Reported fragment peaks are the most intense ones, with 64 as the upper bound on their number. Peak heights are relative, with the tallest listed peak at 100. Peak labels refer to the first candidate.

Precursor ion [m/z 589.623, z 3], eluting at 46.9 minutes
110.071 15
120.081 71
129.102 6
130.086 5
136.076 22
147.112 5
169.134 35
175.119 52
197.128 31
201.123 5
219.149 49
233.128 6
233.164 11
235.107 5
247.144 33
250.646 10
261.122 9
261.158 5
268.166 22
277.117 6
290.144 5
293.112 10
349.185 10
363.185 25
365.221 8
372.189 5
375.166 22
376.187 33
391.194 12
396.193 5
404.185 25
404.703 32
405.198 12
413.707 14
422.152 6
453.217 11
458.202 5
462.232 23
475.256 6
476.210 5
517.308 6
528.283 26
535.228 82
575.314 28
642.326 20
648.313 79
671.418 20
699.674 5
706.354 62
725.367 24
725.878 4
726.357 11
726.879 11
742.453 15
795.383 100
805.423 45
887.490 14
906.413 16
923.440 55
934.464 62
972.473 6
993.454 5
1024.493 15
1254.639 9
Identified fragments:
175.119,y1 +R
290.144,y2 +D
404.185,y3 +N
535.228,y4 +M
648.313,y5 +L
795.383,y6 +F
923.440,y7 +Q
1024.493,y8 +T
197.128,b2 +PV
268.166,b3 +A
365.221,b4 +P
528.283,b5 +Y
642.326,b6 +N
972.473,b9 +TTQ
906.413,y7-NH3
453.217,y7-H2O++
725.367,b7-H2O
169.134,a2
233.128,int(PY-CO)
233.164,int(FL-CO)
261.122,int(PY)
261.158,int(FL)
375.166,int(PYN)
120.081,imm(F)
136.076,imm(Y)
Plausible peptides:
1. PVAPYNTTQFLMNDR - confident
Modified residues: none | Intensity explained: 54% | From protein: Protein HEXIM2 (HEXIM2, Q96MH2) | Position in protein: 137-151 | Observed mass: 1765.847 Da

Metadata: Sample from Homo sapiens. Which fragmentation method? HCD.